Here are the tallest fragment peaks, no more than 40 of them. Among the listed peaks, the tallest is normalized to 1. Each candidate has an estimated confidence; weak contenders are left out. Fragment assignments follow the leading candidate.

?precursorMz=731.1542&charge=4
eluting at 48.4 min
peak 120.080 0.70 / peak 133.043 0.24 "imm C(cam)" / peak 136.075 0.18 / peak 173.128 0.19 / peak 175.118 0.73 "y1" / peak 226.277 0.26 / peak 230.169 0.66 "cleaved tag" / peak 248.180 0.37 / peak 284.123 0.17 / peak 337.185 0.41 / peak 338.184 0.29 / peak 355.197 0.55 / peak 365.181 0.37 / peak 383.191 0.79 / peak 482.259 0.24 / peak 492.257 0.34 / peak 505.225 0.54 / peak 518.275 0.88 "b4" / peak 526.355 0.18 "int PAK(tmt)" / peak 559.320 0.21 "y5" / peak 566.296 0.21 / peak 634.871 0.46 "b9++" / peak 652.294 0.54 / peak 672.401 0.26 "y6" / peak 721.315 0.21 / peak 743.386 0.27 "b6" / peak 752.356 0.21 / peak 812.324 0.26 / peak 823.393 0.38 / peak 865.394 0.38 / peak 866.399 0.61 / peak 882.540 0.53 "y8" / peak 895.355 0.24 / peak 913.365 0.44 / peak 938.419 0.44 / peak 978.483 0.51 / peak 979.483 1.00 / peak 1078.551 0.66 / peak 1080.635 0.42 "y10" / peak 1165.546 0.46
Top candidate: (tmt)-GSSGPQPAK(tmt)PC(cam)SGATPTPLLLVGDR
Assignment confidence: 90%
Runners-up: nothing close
Modified residues: a TMT 6/10/11-plex tag on the N-terminus, a TMT 6/10/11-plex tag on K9 and carbamidomethylation on C11; Error: +1.1 ppm; Share of listed intensity explained: 29%; Backbone bonds with an ion: 8 of 24; Species: Homo sapiens

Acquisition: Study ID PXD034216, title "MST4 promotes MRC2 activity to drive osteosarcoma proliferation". The sample was sourced from Homo sapiens. Experimental condition: strain: SaOS-2; material: osteosarcoma cells; tmt mix: MST4 overexpression and empty vector control, three replicates each. Cleavage enzyme: trypsin. The instrument was Orbitrap Fusion, and the fragmentation method was HCD.